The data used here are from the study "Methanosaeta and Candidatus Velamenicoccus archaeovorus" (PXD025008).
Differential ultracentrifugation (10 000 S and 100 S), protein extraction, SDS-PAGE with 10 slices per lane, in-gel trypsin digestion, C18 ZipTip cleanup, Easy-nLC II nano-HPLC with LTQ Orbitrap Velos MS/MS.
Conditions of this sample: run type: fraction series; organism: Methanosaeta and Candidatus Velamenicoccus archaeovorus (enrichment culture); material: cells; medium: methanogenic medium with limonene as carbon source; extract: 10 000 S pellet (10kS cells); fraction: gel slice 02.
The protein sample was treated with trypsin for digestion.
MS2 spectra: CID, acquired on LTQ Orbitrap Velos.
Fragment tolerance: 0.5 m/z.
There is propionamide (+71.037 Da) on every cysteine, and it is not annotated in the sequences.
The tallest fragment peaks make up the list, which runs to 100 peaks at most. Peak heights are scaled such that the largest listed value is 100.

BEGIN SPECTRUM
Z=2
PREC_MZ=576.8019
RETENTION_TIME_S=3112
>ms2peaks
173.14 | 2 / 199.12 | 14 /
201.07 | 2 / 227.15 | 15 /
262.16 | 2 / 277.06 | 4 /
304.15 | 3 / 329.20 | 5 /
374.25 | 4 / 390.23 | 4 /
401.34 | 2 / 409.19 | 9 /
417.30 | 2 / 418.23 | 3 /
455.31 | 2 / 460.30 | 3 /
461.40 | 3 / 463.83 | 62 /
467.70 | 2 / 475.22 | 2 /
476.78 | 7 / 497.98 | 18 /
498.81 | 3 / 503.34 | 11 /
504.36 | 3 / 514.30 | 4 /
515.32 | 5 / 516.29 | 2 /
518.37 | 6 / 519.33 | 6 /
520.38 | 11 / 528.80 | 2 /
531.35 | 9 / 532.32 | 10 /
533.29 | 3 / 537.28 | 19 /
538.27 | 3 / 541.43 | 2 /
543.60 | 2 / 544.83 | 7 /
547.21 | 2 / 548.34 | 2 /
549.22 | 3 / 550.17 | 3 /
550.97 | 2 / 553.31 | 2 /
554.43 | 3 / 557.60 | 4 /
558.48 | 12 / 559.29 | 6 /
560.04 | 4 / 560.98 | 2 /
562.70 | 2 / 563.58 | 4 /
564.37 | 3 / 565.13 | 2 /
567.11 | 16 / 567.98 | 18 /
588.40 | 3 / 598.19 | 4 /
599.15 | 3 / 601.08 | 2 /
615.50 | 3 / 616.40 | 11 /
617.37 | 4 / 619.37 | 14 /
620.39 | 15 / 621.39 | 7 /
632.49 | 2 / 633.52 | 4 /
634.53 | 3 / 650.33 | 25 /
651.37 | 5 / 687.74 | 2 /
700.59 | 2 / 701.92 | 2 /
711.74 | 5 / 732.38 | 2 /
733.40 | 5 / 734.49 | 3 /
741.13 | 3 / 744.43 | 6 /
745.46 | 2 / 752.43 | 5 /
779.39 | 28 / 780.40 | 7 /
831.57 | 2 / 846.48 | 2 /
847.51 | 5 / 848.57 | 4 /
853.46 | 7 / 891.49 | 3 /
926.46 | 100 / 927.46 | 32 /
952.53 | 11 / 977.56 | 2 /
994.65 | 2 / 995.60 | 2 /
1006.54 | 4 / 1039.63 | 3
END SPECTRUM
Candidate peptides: {"LLFELQM[Oxidation]DK": 0.99}
Modifications: oxidation on M7
Elemental formula: C52H85N11O16S
Theoretical neutral mass: 1151.5896 Da
Precursor mass error: -0.3 ppm
Share of listed intensity explained: 56%
Cleavages seen: 8 of 8
Residues the ladder does not order: none
Peaks accounted for: 926.46 [y7] | 463.83 [y7++] | 927.46 [y7 isotope] | 779.39 [y6] | 650.33 [y5] | 537.28 [y4] | 567.98 [parent-H2O++] | 227.15 [b2] | 199.12 [a2] | 520.38 [y8++] | 503.34 [b4] | 616.40 [b5] | 409.19 [y3] | 780.40 [y6 isotope] | 519.33 [y4-H2O] | 744.43 [b6] | 651.37 [y5 isotope] | 374.25 [b3] | 617.37 [b5 isotope] | 1006.54 [b8] | 1039.63 [y8] | 891.49 [b7] | 504.36 [b4 isotope] | 538.27 [y4 isotope] | 262.16 [y2] | 745.46 [b6 isotope]